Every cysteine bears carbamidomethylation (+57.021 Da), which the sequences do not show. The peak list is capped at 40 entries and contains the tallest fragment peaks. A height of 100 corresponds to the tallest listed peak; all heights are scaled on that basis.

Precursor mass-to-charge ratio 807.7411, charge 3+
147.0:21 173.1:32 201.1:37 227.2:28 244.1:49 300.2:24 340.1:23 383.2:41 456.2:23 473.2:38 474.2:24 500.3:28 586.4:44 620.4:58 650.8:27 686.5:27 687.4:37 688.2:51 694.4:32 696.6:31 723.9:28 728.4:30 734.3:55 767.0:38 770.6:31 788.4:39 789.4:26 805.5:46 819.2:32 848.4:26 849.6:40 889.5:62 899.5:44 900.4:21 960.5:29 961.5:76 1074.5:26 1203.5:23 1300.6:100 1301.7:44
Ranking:
#1 TVTVVVNDGDADSSTATTTINIAR | highly likely, 90%
Modifications: none; Chemical formula: C99H169N29O41; Mass error: -0.7 ppm; From protein: Hemolysin-type calcium-binding region (Tery_3470, Q10YW4); Position in protein: 2011-2034; Protein's organism: Trichodesmium erythraeum; Residues whose order the peaks leave open: T1-V2, T3-V5, N7-T15, N21-R24
Peak identities:
| m/z | ion |
|---|---|
| 473.2 | y4 |
| 586.4 | y5 |
| 687.4 | y6 |
| 788.4 | y7 |
| 889.5 | y8 |
| 960.5 | y9 |
| 961.5 | y19++ |
| 201.1 | b2 |
| 500.3 | b5 |
| 300.2 | b6++ |
| 767.0 | b16++ |
| 456.2 | y4-NH3 |
| 383.2 | b4-H2O |
| 173.1 | a2 |
| 789.4 | y7 M+1 |

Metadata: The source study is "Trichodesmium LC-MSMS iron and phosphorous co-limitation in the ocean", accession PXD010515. Material from Trichodesmium erythraeum IMS101 was analysed. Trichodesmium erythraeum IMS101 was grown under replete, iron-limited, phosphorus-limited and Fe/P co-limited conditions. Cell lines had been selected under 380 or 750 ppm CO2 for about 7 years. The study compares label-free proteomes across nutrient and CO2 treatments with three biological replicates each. Experimental condition: strain: IMS101. Enzyme: trypsin. Measured on Orbitrap Fusion. Fragment m/z values are accurate only to about 0.5.